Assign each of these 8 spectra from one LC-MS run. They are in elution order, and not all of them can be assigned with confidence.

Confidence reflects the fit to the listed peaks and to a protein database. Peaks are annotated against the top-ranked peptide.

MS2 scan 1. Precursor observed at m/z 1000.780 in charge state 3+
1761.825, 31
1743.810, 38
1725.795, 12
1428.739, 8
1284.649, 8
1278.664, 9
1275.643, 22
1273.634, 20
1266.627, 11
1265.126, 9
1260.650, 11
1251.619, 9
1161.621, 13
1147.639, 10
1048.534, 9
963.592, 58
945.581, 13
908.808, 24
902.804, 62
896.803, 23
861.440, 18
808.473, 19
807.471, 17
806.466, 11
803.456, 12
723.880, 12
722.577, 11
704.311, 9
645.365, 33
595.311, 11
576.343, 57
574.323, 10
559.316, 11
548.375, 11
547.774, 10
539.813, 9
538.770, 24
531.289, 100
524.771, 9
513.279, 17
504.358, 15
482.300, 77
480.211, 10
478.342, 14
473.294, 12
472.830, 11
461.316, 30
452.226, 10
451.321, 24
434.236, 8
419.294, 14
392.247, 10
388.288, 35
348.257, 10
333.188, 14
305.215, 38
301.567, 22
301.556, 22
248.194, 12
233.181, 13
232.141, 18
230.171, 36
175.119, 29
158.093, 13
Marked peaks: y1 (175.119) | y2 (232.141) | y3 (333.188) | y4 (434.236) | y5 (531.289) | y6 (963.592) | y6^2+ (482.300) | y7^2+ (539.813) | b1 (461.316) | b2 (576.343) | b5^2+ (480.211) | y1-NH3 (158.093) | y5-H2O (513.279) | y6-H2O (945.581) | y6-H2O^2+ (473.294) | y8-H3PO4 (1147.639) | y8-H3PO4^2+ (574.323) | b2-NH3 (559.316) | b3-H3PO4 (645.365) | b5-H3PO4 (861.440) | b7-H3PO4^2+ (538.770) | b8-H3PO4^2+ (595.311) | b9-H3PO4 (1260.650) | whole tag (305.215)
Candidates:
- [+304.2071]-RDS[+79.9663]SESQLAST[+79.9663]ES[+79.9663]DK[+304.2071]PTTGR, doubtful
- [+304.2071]-RDS[+79.9663]SESQLAS[+79.9663]TES[+79.9663]DK[+304.2071]PTTGR, doubtful
- [+304.2071]-RDSS[+79.9663]ESQLAST[+79.9663]ES[+79.9663]DK[+304.2071]PTTGR, doubtful
- [+304.2071]-RDSS[+79.9663]ESQLAS[+79.9663]TES[+79.9663]DK[+304.2071]PTTGR, doubtful
Too few site-determining ions to place the modification firmly.

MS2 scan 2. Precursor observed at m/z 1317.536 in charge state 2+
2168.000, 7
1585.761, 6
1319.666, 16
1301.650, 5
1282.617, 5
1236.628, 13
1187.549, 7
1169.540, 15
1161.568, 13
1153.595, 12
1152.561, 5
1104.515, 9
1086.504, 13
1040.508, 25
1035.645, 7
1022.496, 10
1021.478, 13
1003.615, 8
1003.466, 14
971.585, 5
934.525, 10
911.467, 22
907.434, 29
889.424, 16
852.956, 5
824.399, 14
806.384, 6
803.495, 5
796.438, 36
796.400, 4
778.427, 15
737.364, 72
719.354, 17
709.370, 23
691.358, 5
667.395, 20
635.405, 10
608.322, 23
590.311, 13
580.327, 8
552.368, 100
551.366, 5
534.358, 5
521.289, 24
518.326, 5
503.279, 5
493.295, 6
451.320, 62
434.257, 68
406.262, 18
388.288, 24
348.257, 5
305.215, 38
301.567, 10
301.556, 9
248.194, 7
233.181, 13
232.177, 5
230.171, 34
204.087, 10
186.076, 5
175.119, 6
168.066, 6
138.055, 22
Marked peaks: y1 (451.320) | y2 (552.368) | y3 (667.395) | y4 (796.438) | y5 (911.467) | y6 (1040.508) | y7 (1153.595) | b1 (434.257) | b2 (521.289) | b3 (608.322) | b4 (737.364) | b5 (824.399) | y2-H2O (534.358) | y4-H2O (778.427) | y6-H2O (1022.496) | y8-H3PO4 (1236.628) | b2-H2O (503.279) | b3-H2O (590.311) | b4-H2O (719.354) | b5-H2O (806.384) | b6-H3PO4 (907.434) | b7-H3PO4 (1021.478) | a1 (406.262) | a2 (493.295) | a3 (580.327) | a4 (709.370) | a5 (796.400) | whole tag (305.215)
Candidates:
- [+304.2071]-ESSEST[+79.9663]NT[+79.9663]T[+79.9663]IEDEDTK[+304.2071], confident

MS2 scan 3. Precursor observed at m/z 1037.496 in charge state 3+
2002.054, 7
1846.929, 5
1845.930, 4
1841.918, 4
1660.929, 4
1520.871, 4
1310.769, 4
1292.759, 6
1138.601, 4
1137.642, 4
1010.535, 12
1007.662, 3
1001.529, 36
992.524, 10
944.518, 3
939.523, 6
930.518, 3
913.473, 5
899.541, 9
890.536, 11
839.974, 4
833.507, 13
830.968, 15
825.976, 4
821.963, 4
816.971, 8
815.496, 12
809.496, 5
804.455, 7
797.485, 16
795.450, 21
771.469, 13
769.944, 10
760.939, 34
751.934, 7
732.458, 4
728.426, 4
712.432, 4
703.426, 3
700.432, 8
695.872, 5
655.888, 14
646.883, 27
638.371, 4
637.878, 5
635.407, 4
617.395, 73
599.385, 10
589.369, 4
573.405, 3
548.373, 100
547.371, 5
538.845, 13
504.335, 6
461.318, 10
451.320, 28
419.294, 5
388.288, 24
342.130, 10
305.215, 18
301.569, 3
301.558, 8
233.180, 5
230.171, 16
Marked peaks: no assignments
Candidates: none found

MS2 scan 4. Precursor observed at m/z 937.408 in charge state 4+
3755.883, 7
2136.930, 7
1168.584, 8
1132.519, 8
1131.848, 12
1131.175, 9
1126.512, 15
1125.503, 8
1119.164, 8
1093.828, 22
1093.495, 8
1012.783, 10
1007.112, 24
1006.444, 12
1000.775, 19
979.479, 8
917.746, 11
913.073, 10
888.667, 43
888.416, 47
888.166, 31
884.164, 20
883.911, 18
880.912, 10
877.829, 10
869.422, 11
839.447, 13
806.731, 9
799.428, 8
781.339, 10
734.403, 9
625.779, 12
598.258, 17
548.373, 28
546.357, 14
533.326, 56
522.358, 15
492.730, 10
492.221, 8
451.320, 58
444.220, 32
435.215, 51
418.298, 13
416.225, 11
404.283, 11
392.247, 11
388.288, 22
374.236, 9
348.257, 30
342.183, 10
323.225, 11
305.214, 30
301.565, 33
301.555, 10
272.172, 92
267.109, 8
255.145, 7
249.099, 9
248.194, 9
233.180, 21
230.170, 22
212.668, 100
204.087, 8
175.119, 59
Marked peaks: y1 (175.119) | y2 (272.172) | y6 (781.339) | b1 (418.298) | b2 (533.326) | b4 (799.428) | y2-NH3 (255.145) | y6-H3PO4^2+ (342.183) | y8-H3PO4 (869.422) | y8-H3PO4^2+ (435.215) | y9-H3PO4^2+ (492.730) | y11-H3PO4^2+ (625.779) | b18-NH3^2+ (1126.512) | whole tag (305.214)
Candidates:
- [+304.2071]-LDHELS[+79.9663]LDRESEAGTGSSEHEDGEREGS[+79.9663]PR picked at isotope +1, doubtful
- [+304.2071]-LDHELSLDRESEAGTGSS[+79.9663]EHEDGEREGS[+79.9663]PR picked at isotope +1, doubtful
- [+304.2071]-LDHELSLDRESEAGTGS[+79.9663]SEHEDGEREGS[+79.9663]PR picked at isotope +1, doubtful
- [+304.2071]-LDHELSLDRES[+79.9663]EAGTGSSEHEDGEREGS[+79.9663]PR picked at isotope +1, doubtful
Too few site-determining ions to place the modification firmly.

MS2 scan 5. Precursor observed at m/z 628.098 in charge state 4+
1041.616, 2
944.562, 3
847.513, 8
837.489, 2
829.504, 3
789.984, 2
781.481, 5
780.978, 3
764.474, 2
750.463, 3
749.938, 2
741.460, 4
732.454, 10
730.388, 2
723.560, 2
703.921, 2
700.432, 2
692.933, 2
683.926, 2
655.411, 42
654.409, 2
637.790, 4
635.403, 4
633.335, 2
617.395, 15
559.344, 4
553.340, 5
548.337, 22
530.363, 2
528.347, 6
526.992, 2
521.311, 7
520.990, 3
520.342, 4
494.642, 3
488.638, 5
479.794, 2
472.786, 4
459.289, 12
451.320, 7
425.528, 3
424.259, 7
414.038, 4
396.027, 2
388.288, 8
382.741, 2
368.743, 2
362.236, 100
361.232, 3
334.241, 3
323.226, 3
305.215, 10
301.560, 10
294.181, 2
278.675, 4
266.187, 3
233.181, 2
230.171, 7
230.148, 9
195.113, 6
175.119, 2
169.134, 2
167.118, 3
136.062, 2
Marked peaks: y1 (451.320) | b1 (362.236) | b2 (459.289) | b4 (655.411) | y2-H3PO4 (520.342) | y3-H3PO4 (617.395) | a1 (334.241) | a3 (528.347) | internal PP-CO (167.118) | internal PP (195.113) | internal PPV (294.181) | internal PK[+304.2071] (530.363) | internal PPK[+304.2071]H (764.474) | whole tag (305.215)
Candidates:
- [+304.2071]-GPPVPPPPK[+304.2071]HT[+79.9663]PS[+79.9663]K[+304.2071] picked at isotope +1, fairly confident

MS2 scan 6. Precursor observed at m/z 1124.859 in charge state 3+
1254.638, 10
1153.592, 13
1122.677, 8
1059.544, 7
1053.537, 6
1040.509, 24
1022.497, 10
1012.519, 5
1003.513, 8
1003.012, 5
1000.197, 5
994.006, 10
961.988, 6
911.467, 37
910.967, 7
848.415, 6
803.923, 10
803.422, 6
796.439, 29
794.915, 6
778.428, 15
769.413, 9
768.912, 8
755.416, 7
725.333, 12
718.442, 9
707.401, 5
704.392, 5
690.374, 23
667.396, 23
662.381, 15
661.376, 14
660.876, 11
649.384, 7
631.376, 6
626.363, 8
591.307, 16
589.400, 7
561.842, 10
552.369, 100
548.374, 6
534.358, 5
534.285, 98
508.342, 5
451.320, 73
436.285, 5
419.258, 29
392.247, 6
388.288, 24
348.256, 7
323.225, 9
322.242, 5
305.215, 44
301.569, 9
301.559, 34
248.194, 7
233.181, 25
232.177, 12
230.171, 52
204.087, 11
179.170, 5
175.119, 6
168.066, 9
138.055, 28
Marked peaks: y1 (451.320) | y2 (552.369) | y3 (667.396) | y4 (796.439) | y5 (911.467) | y6 (1040.509) | y7 (1153.592) | y8 (1254.638) | b1 (419.258) | b2 (534.285) | b3 (591.307) | b4 (690.374) | b5 (1122.677) | b5^2+ (561.842) | b6^2+ (626.363) | y2-H2O (534.358) | y3-H2O (649.384) | y4-H2O (778.428) | y6-H2O (1022.497) | b7-H3PO4^2+ (660.876) | b8-H3PO4^2+ (704.392) | b9-H3PO4^2+ (768.912) | a4 (662.381) | internal GVK[+304.2071] (589.400) | internal GVK[+304.2071]E (718.442) | whole tag (305.215) | b7-H3PO4^2+ isotope (661.376) | b9-H3PO4^2+ isotope (769.413)
Candidates:
- [+304.2071]-NDGVK[+304.2071]ES[+79.9663]SES[+79.9663]TNTTIEDEDTK[+304.2071] picked at isotope +1, doubtful
- [+304.2071]-NDGVK[+304.2071]ES[+79.9663]SEST[+79.9663]NTTIEDEDTK[+304.2071] picked at isotope +1, doubtful
- [+304.2071]-NDGVK[+304.2071]ES[+79.9663]SESTNT[+79.9663]TIEDEDTK[+304.2071] picked at isotope +1, doubtful
Too few site-determining ions to place the modification firmly.

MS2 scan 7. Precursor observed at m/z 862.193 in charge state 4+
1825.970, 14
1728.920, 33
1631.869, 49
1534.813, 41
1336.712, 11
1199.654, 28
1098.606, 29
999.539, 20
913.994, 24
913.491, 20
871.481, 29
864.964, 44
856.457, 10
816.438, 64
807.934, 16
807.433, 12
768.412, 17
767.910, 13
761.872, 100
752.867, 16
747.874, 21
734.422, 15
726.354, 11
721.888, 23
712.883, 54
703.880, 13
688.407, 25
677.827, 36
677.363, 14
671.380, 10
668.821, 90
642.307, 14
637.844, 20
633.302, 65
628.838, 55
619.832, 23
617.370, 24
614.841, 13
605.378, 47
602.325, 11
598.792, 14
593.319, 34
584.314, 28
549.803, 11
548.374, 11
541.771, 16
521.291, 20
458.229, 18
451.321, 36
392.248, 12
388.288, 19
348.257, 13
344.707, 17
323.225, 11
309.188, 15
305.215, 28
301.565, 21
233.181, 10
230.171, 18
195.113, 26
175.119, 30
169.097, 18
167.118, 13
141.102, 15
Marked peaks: y1 (175.119) | y5 (605.378) | y6 (734.422) | y7 (871.481) | y8 (999.539) | y9 (1098.606) | y9^2+ (549.803) | y10 (1199.654) | y11 (1336.712) | y13 (1534.813) | y13^2+ (767.910) | y14 (1631.869) | y14^2+ (816.438) | y15 (1728.920) | y15^2+ (864.964) | y16 (1825.970) | y16^2+ (913.491) | b1 (392.248) | b7^2+ (541.771) | b9^2+ (598.792) | b10^2+ (642.307) | b11^2+ (677.827) | b12^2+ (726.354) | b13^2+ (761.872) | y14-H2O^2+ (807.433) | y15-NH3^2+ (856.457) | b3-H3PO4 (617.370) | b3-H3PO4^2+ (309.188) | b4-H3PO4 (688.407) | b4-H3PO4^2+ (344.707) | b8-H3PO4^2+ (521.291) | b10-H3PO4^2+ (593.319) | b10-H2O^2+ (633.302) | b11-H3PO4^2+ (628.838) | b11-H2O^2+ (668.821) | b12-H3PO4^2+ (677.363) | b13-H3PO4^2+ (712.883) | b13-H2O^2+ (752.867) | internal AP-CO (141.102) | internal PP-CO (167.118) | internal AP (169.097) | internal PP (195.113) | whole tag (305.215) | y13^2+ isotope (768.412) | y14-H2O^2+ isotope (807.934) | y16^2+ isotope (913.994)
Candidates:
- [+304.2071]-SRS[+79.9663]APAQGGSAPAPPPPPTHTVQHEGFLLR picked at isotope +1, fairly confident

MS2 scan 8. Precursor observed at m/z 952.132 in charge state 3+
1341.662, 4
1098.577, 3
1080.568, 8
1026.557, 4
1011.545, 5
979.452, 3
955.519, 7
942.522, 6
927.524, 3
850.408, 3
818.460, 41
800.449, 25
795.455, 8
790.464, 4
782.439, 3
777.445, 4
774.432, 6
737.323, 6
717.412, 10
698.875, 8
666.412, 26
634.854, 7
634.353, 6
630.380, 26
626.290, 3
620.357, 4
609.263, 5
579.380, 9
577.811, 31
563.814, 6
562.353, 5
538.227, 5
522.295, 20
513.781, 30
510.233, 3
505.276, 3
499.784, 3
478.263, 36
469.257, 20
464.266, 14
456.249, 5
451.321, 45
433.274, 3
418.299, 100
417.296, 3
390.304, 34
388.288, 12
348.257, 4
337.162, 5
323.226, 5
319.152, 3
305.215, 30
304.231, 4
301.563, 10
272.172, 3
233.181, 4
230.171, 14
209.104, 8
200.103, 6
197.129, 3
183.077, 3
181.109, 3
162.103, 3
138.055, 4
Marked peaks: y1 (451.321) | y2 (579.380) | y3 (666.412) | y4 (795.455) | y5 (942.522) | b1 (418.299) | b3 (630.380) | b4 (717.412) | b5 (818.460) | b6 (955.519) | b6^2+ (478.263) | b7 (1026.557) | b7^2+ (513.781) | b8^2+ (577.811) | b9^2+ (634.353) | b10^2+ (698.875) | y2-NH3 (562.353) | y4-H2O (777.445) | y6-H3PO4 (1011.545) | y7-H3PO4 (1098.577) | b5-H2O (800.449) | b6-H2O^2+ (469.257) | a1 (390.304) | a5 (790.464) | a6 (927.524) | internal HA-CO (181.109) | internal AQ (200.103) | internal HA (209.104) | internal HAQ (337.162) | internal PDSTH (538.227) | internal PDSTHA (609.263) | whole tag (305.215) | b9^2+ isotope (634.854)
Candidates:
- [+304.2071]-IPDSTHAQLESSSSS[+79.9663]FESQK[+304.2071] picked at isotope +1, leaning
- [+304.2071]-IPDSTHAQLESSSS[+79.9663]SFESQK[+304.2071] picked at isotope +1, doubtful
- [+304.2071]-IPDSTHAQLESSS[+79.9663]SSFESQK[+304.2071] picked at isotope +1, doubtful
- [+304.2071]-IPDSTHAQLES[+79.9663]SSSSFESQK[+304.2071] picked at isotope +1, doubtful
Too few site-determining ions to place the modification firmly.

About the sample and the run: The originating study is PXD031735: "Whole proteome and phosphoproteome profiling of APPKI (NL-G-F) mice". In terms of species, the sample is from Mus musculus. Sample conditions: material: brain. The proteins had been digested by trypsin. MS instrument: Q Exactive HF | fragmentation: HCD.